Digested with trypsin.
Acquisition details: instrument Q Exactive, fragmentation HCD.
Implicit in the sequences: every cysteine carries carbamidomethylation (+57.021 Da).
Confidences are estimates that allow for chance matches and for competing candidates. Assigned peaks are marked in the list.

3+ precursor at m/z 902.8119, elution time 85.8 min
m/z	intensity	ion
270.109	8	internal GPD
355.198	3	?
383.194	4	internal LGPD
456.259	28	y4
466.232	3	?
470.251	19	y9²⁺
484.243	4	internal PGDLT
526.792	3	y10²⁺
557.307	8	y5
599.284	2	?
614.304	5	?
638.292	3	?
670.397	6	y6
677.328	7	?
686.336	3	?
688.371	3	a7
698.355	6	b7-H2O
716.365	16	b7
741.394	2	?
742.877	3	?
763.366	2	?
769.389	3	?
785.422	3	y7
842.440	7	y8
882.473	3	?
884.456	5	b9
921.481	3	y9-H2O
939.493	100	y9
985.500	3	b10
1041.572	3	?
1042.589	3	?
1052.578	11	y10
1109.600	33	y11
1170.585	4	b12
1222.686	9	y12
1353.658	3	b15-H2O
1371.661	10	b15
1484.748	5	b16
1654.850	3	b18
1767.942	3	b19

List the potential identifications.
1. VLGPDSFPATGQGSGLLGLPGDLTPPSR, 0.99

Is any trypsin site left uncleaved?
No missed cleavages.

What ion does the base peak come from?
Peak at m/z 939.493, assigned y9: the last 9 residues (PGDLTPPSR), charge 1+.

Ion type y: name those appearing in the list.
y4, y5, y6, y7, y8, y9, y10, y11 and y12.

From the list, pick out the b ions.
b7, b9, b10, b12, b15, b16, b18 and b19.